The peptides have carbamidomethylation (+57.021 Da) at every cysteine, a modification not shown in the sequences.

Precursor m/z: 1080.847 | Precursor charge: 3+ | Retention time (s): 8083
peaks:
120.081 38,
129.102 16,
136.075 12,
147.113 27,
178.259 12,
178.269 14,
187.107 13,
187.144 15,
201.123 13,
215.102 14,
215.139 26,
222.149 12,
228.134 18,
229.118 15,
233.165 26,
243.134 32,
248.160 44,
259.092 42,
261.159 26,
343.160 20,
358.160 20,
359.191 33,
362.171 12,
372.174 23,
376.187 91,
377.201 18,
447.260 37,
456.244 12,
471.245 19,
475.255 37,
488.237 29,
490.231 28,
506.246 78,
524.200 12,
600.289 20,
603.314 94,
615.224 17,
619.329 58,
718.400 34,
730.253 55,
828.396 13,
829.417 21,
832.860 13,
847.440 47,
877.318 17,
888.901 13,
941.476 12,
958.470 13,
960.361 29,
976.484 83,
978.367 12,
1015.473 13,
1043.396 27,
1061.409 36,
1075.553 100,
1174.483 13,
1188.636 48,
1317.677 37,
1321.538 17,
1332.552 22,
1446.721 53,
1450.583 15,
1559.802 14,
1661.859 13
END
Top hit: IFDVQPEDASDDFTTIEEIVEEVLEETK
P(correct): 0.99
Theoretical neutral mass: 3239.5133 Da; Share of listed intensity explained: 78%; Cleavages seen: 19 of 27; Organism: Saccharomyces cerevisiae; Measured neutral mass: 3239.519 Da; Order not fixed by the main ion series: I1-F2, P6-A9, S10-D12, F13-T15
Assignments: 120.081 [Imm-F]; 129.102 [y1-H2O]; 147.113 [y1]; 187.107 [DV-CO internal]; 187.144 [TI-CO internal]; 201.123 [VE-CO internal]; 215.102 [DV internal]; 215.139 [TI internal]; 228.134 [VQ internal]; 229.118 [VE internal]; 233.165 [a2]; 243.134 [IE internal]; 248.160 [y2]; 259.092 [EE internal]; 261.159 [b2]; 343.160 [DVQ internal]; 358.160 [VEE internal]; 359.191 [y3-H2O]; 362.171 [FDV internal]; 372.174 [IEE internal]; 376.187 [b3]; 377.201 [y3]; 447.260 [a4]; 471.245 [EEIV internal]; 475.255 [b4]; 488.237 [y4-H2O]; 490.231 [FDVQ internal]; 506.246 [y4]; 603.314 [b5]; 615.224 [PEDASD internal]; 619.329 [y5]; 718.400 [y6]; 847.440 [y7]; 958.470 [y8-H2O]; 976.484 [y8]; 1015.473 [b9]; 1075.553 [y9]; 1188.636 [y10]; 1317.677 [y11]; 1332.552 [b12]; 1446.721 [y12]; 1559.802 [y13]

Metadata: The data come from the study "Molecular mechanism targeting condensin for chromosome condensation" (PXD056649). Derived from Saccharomyces cerevisiae. Purified proteins crosslinked with BS3 (or EDC/NHS), resolved by SDS-PAGE, bands reduced, alkylated, digested with GluC plus trypsin or trypsin only; EASY-Spray 50 cm C18 nanoLC, Orbitrap Fusion Lumos, high/high MS and MS2 in Orbitrap. Sample details: material: recombinant full-length Sgo1 with condensin holo-complex; treatment: BS3 crosslinking; extract: gel band, GluC then trypsin digest. The protease here was trypsin. Instrument of acquisition: Orbitrap Fusion Lumos.